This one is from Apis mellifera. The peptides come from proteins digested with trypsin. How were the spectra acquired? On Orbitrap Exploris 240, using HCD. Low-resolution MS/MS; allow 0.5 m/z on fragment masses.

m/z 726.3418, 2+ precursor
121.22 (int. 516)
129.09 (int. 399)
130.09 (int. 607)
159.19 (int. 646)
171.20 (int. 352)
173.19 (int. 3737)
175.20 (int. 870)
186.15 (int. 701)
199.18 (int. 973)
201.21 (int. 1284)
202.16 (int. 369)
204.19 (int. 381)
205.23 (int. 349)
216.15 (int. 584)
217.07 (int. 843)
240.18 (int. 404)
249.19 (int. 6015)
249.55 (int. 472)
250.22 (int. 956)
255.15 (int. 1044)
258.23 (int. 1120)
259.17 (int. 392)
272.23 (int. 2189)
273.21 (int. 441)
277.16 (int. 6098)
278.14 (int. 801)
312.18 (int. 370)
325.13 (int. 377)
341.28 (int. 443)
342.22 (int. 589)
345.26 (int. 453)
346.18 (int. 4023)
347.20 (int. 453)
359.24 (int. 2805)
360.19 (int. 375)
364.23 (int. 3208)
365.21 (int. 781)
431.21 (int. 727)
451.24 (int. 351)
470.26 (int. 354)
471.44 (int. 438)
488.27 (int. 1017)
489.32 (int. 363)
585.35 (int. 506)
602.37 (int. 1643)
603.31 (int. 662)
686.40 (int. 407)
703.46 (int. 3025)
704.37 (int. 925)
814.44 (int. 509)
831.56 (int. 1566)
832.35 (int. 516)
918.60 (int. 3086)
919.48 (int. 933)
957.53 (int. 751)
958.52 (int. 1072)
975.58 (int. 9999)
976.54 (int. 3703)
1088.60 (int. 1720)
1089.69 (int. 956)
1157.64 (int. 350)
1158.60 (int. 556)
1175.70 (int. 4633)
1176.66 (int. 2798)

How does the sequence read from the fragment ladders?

The precursor appears at m/z 726.3418 with charge 2+; its neutral mass is 1450.669 Da.

y-ion series, C-terminus onward, starting at 19.018 (water plus a proton):
y1 175.20: +156.18 = R
y2 272.23: +97.03 = P
y3 359.24: +87.01 = S
y4 488.27: +129.03 = E
y5 602.37: +114.10 = N
y6 703.46: +101.09 = T
y7 831.56: +128.10 = K/Q
y8 918.60: +87.04 = S
y9 975.58: +56.98 = G
y10 1088.60: +113.02 = L/I
y11 1175.70: +87.10 = S
The last y ion falls 275.98 short of MH+, which corresponds to perhaps E + F, or E + M(+15.99), or L/I + Y (order unknown)

b ladder as read from the N-terminus, with a proton (1.007) as the base:
b2 277.16: +276.15 = perhaps E + F, or E + M(+15.99), or L/I + Y (order unknown)
b3 364.23: +87.07 = S

That gives [276.15 Da]SLGS(K/Q)TNESPR; these steps do not settle the rest. Leu and Ile weigh the same, so both are written L.

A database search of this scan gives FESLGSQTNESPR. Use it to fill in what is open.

FE accounts for the 276.15 gap (calc. 276.111).
Calculated mass 1450.669 Da; observed 1450.669 Da.

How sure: secure, 99%
Labelled peaks: 175.20 = y1; 249.19 = a2; 255.15 = y2-NH3; 272.23 = y2; 277.16 = b2; 341.28 = y3-H2O; 342.22 = y3-NH3; 346.18 = b3-H2O; 359.24 = y3; 360.19 = y3 isotope; 364.23 = b3; 365.21 = b3 isotope; 470.26 = y4-H2O; 488.27 = y4; 489.32 = y4 isotope; 585.35 = y5-NH3; 602.37 = y5; 686.40 = y6-NH3; 703.46 = y6; 704.37 = y6 isotope; 814.44 = y7-NH3; 831.56 = y7; 918.60 = y8; 919.48 = y8 isotope; 957.53 = y9-H2O; 958.52 = y9-NH3; 975.58 = y9; 976.54 = y9 isotope; 1088.60 = y10; 1089.69 = y10 isotope; 1157.64 = y11-H2O; 1158.60 = y11-NH3; 1175.70 = y11; 1176.66 = y11 isotope